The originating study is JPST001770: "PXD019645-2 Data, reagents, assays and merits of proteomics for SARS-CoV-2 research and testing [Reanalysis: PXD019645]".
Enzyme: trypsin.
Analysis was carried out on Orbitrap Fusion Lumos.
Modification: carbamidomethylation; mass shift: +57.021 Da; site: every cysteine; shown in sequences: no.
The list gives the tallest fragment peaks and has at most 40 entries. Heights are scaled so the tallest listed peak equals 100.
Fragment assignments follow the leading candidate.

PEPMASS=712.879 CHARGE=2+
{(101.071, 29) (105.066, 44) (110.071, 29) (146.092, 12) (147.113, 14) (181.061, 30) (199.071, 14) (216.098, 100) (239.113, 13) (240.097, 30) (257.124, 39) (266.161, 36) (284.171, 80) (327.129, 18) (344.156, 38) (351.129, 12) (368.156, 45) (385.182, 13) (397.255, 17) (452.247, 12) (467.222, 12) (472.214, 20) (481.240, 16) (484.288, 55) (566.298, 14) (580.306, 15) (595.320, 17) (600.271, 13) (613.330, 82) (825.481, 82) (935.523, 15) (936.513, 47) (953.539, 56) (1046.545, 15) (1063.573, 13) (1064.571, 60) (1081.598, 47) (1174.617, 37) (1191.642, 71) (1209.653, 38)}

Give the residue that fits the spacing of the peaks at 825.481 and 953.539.
The difference is 128.058, which corresponds to glutamine (Q), residue mass 128.059.

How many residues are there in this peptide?
Number of residues: 12.

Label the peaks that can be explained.
147.113 y1 +K, 284.171 y2 +H, 397.255 y3 +L, 484.288 y4 +S, 613.330 y5 +E, 825.481 y7 +LV, 953.539 y8 +Q, 1081.598 y9 +Q, 1209.653 y10 +Q, 216.098 b2 +SQ, 344.156 b3 +Q, 472.214 b4 +Q, 600.271 b5 +Q, 266.161 y2-18, 595.320 y5-18, 935.523 y8-18, 936.513 y8-17, 1064.571 y9-17, 1191.642 y10-18, 199.071 b2-17, 327.129 b3-17, 257.124 internal QQ, 385.182 internal QQQ, 467.222 internal ESLH, 101.071 Imm-Q, 110.071 Imm-H

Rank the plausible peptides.
SQQQQLVESLHK (0.99)